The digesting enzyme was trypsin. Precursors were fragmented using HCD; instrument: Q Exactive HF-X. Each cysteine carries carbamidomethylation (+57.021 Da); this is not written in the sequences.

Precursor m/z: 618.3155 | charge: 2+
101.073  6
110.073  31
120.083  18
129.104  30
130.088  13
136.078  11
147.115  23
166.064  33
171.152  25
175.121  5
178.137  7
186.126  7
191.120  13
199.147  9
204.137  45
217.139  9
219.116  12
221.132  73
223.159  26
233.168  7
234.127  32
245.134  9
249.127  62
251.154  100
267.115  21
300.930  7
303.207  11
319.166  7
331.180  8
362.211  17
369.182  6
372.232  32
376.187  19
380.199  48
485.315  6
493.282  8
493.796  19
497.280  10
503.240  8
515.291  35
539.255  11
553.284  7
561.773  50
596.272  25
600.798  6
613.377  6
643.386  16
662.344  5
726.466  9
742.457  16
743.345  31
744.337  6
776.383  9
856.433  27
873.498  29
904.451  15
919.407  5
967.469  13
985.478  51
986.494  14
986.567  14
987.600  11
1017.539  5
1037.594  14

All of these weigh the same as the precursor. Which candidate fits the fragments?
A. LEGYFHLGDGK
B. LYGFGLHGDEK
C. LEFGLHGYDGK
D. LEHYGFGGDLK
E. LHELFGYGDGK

E, which is LHELFGYGDGK. The number of matched b and y ions is 6 for A, 2 for B, 5 for C, 5 for D and 13 for E.

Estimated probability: 99%
Peak identities:
imm H	110.07
imm F	120.08
y1-H2O+	129.10
y1-NH3+	130.09
imm Y	136.08
y1+	147.12
y2-H2O+	186.13
y2+	204.14
a2+	223.16
b2+	251.15
y3+	319.17
y4+	376.19
b3+	380.20
b4+	493.28
y5+	539.26
y10++	561.77
y6+	596.27
y7+	743.35
y8+	856.43
y9-H2O+	967.47
y9+	985.48
Likely also present: TFIMVKPDGVK, 2+, precursor 617.86. Ions: b2+ 249.13, y3+ 303.21, b3+ 362.21, y5+ 515.29, y6+ 643.39, y7+ 742.46, y8+ 873.50